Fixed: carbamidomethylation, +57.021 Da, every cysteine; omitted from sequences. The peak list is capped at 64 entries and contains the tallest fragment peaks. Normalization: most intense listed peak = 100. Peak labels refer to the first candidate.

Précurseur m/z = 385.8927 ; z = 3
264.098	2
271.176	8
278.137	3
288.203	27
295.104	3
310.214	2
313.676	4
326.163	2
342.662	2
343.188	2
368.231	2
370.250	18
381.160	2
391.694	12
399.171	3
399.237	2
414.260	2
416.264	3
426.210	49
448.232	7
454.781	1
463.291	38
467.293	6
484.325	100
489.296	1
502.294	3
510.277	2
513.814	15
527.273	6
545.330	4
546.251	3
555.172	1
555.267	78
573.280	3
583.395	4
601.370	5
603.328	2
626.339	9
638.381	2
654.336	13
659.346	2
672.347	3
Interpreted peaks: y4 484.325, b4-H2O 555.267, y7²⁺ 463.291, y2 288.203, y6²⁺ 370.250, y8²⁺ 513.814, b5-H2O 654.336, y2-NH3 271.176, y4-NH3 467.293, y5 583.395, b4 573.280, b3-H2O 399.171, b4-H2O²⁺ 278.137, b5 672.347, PVL internal 310.214, WR internal 343.188, y7-NH3²⁺ 454.781
ID: ETWRVPVLR 99%
Formula: C53H86N16O13; Calculated mass: 1154.6560 Da; Mass error: +0.2 ppm; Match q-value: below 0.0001; Measured neutral mass: 1154.656 Da

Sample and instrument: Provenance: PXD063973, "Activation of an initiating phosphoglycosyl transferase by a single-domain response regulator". The sample material stems from Myxococcus xanthus DK 1622. Sample conditions: strain: DK1622 background; material: cells. Enzyme used for proteolysis: trypsin. Fragmentation was carried out by HCD, with Orbitrap Exploris 480 as the instrument.